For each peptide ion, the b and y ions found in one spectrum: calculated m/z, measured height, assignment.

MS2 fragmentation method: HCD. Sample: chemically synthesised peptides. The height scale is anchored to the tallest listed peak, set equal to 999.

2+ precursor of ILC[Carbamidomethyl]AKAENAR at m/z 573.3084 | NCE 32
1032.526 (I=80) [y9] 919.441 (I=799) [y8] 759.411 (I=500) [y7] 688.374 (I=420) [y6] 560.279 (I=420) [y5] 516.766 (I=709) [y9^2] 489.242 (I=120) [y4] 460.224 (I=999) [y8^2]
458.243 (I=20) [b4] 387.206 (I=180) [b3] 380.209 (I=50) [y7^2] 360.199 (I=20) [y3] 344.690 (I=50) [y6^2] 227.175 (I=190) [b2] 175.119 (I=70) [y1]

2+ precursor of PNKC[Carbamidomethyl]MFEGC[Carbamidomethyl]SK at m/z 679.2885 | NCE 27
1146.474 (I=155) [y9] 1018.379 (I=366) [y8] 907.380 (I=89) [b7] 858.348 (I=300) [y7] 778.337 (I=44) [b6] 727.308 (I=322) [y6] 631.269 (I=999) [b5] 630.762 (I=33) [y10^2]
580.240 (I=244) [y5] 573.741 (I=67) [y9^2] 500.229 (I=211) [b4] 451.197 (I=433) [y4] 394.175 (I=111) [y3] 340.198 (I=333) [b3] 234.145 (I=244) [y2] 212.103 (I=888) [b2]
147.113 (I=200) [y1]

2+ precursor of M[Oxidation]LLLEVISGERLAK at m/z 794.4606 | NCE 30
1441.808 (I=40) [b13] 1327.794 (I=270) [y12] 1214.710 (I=669) [y11] 1101.626 (I=659) [y10] 972.584 (I=470) [y9] 915.522 (I=30) [b8] 873.515 (I=669) [y8] 760.431 (I=619) [y7]
720.943 (I=20) [y13^2] 715.406 (I=160) [b6] 673.399 (I=200) [y6] 664.401 (I=200) [y12^2] 616.337 (I=200) [b5] 607.859 (I=80) [y11^2] 551.317 (I=60) [y10^2] 374.211 (I=999) [b3]
331.234 (I=40) [y3] 261.127 (I=649) [b2] 218.150 (I=80) [y2] 147.113 (I=200) [y1]

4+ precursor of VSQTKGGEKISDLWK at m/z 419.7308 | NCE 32
1132.600 (I=133) [y10] 1115.605 (I=20) [b11] 1075.578 (I=20) [y9] 889.514 (I=61) [y7] 761.419 (I=408) [y6] 745.404 (I=20) [y13^2] 681.375 (I=550) [y12^2] 672.362 (I=61) [b13^2]
648.335 (I=999) [y5] 630.851 (I=214) [y11^2] 601.330 (I=235) [b6] 566.803 (I=357) [y10^2] 561.303 (I=153) [y4] 538.293 (I=31) [y9^2] 526.282 (I=438) [y14^3] 509.782 (I=20) [y8^2]
497.272 (I=31) [y13^3] 454.586 (I=20) [y12^3] 446.276 (I=387) [y3] 445.261 (I=92) [y7^2] 416.214 (I=10) [b4] 381.213 (I=41) [y6^2] 340.190 (I=20) [y8^3] 333.192 (I=652) [y2]
301.169 (I=20) [b6^2] 187.108 (I=102) [b2] 147.113 (I=652) [y1]

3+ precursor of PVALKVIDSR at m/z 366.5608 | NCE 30
901.547 (I=20) [y8] 830.509 (I=70) [y7] 717.425 (I=300) [y6] 608.413 (I=30) [b6] 589.330 (I=769) [y5] 509.345 (I=60) [b5] 500.811 (I=140) [y9^2] 490.262 (I=899) [y4]
451.277 (I=160) [y8^2] 415.758 (I=80) [y7^2] 381.250 (I=140) [b4] 377.178 (I=549) [y3] 359.216 (I=250) [y6^2] 304.710 (I=70) [b6^2] 268.166 (I=519) [b3] 262.151 (I=999) [y2]
255.176 (I=10) [b5^2] 245.635 (I=20) [y4^2] 197.128 (I=230) [b2] 175.119 (I=150) [y1]

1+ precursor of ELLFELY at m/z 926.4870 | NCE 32
745.413 (I=20) [b6] 632.329 (I=160) [b5] 571.276 (I=10) [y4] 503.286 (I=220) [b4] 424.208 (I=20) [y3] 356.218 (I=649) [b3] 295.165 (I=240) [y2] 243.134 (I=999) [b2]
182.081 (I=140) [y1]

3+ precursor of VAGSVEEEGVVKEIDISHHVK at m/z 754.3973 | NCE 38
1460.822 (I=150) [y13] 1304.732 (I=330) [y11] 1205.664 (I=450) [y10] 1081.558 (I=60) [y20^2] 1077.569 (I=480) [y9] 1046.039 (I=90) [y19^2] 948.526 (I=250) [y8] 924.479 (I=280) [y16^2]
859.957 (I=150) [y15^2] 835.442 (I=410) [y7] 795.436 (I=50) [y14^2] 730.915 (I=70) [y13^2] 720.415 (I=330) [y6] 607.331 (I=400) [y5] 603.336 (I=150) [y10^2] 520.299 (I=300) [y4]
383.240 (I=879) [y3] 315.166 (I=180) [b4] 246.181 (I=210) [y2] 228.134 (I=340) [b3] 171.113 (I=999) [b2] 147.113 (I=210) [y1]

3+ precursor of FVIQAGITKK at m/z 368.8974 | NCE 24
745.457 (I=280) [y7] 729.429 (I=60) [b7] 617.398 (I=739) [y6] 616.345 (I=20) [b6] 559.324 (I=10) [b5] 546.361 (I=270) [y5] 489.340 (I=70) [y4] 488.287 (I=80) [b4]
479.308 (I=270) [y9^2] 429.774 (I=999) [y8^2] 376.255 (I=210) [y3] 373.232 (I=170) [y7^2] 360.228 (I=50) [b3] 309.203 (I=40) [y6^2] 275.208 (I=60) [y2] 273.684 (I=30) [y5^2]
247.144 (I=300) [b2] 245.173 (I=20) [y4^2] 147.113 (I=70) [y1]

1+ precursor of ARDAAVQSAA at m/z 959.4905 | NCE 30
888.453 (I=999) [y9] 870.443 (I=310) [b9] 799.406 (I=150) [b8] 712.374 (I=230) [b7] 584.315 (I=200) [b6] 485.247 (I=110) [b5] 475.251 (I=80) [y5] 414.210 (I=140) [b4]
376.183 (I=150) [y4] 343.172 (I=480) [b3] 228.146 (I=180) [b2] 161.092 (I=60) [y2]

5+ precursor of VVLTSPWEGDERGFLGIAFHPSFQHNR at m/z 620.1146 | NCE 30
1169.560 (I=20) [y9] 1022.492 (I=70) [y8] 929.112 (I=110) [y24^3] 895.430 (I=330) [y23^3] 885.433 (I=999) [y7] 866.419 (I=579) [y22^3] 843.928 (I=30) [b15^2] 834.068 (I=430) [y21^3]
788.380 (I=160) [y6] 772.042 (I=599) [y20^3] 762.397 (I=30) [y13^2] 729.028 (I=430) [y19^3] 710.021 (I=20) [y18^3] 705.855 (I=110) [y12^2] 701.348 (I=100) [y5] 685.341 (I=20) [b12^2]
677.344 (I=20) [y11^2] 671.678 (I=340) [y17^3] 628.664 (I=20) [y16^3] 554.279 (I=20) [y4] 511.749 (I=150) [y8^2] 443.220 (I=410) [y7^2] 426.221 (I=60) [y3] 413.276 (I=20) [b4]
312.228 (I=110) [b3] 289.162 (I=30) [y2] 199.144 (I=749) [b2] 175.119 (I=90) [y1]

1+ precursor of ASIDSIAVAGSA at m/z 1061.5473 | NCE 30
757.409 (I=120) [b8] 658.341 (I=440) [b7] 587.304 (I=320) [b6] 475.251 (I=130) [y6] 474.219 (I=340) [b5] 404.214 (I=100) [y5] 387.187 (I=999) [b4] 305.146 (I=140) [y4]
272.160 (I=270) [b3] 159.076 (I=80) [b2]

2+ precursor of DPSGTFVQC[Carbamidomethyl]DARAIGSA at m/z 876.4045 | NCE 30
1539.722 (I=120) [y15] 1518.701 (I=20) [b14] 1452.690 (I=210) [y14] 1405.616 (I=50) [b13] 1395.669 (I=170) [y13] 1334.579 (I=30) [b12] 1294.621 (I=519) [y12] 1147.552 (I=659) [y11]
1107.441 (I=20) [b10] 1048.484 (I=999) [y10] 992.414 (I=20) [b9] 920.425 (I=549) [y9] 832.384 (I=110) [b8] 831.881 (I=20) [b16^2] 818.891 (I=110) [y16^2] 788.365 (I=40) [b15^2]
760.395 (I=200) [y8] 759.854 (I=70) [b14^2] 704.325 (I=390) [b7] 703.312 (I=310) [b13^2] 667.793 (I=110) [b12^2] 645.368 (I=430) [y7] 605.257 (I=380) [b6] 574.331 (I=130) [y6]
524.746 (I=20) [y10^2] 458.188 (I=410) [b5] 418.230 (I=30) [y5] 357.140 (I=140) [b4] 347.193 (I=30) [y4] 300.119 (I=250) [b3] 234.108 (I=60) [y3] 213.087 (I=250) [b2]
177.087 (I=80) [y2]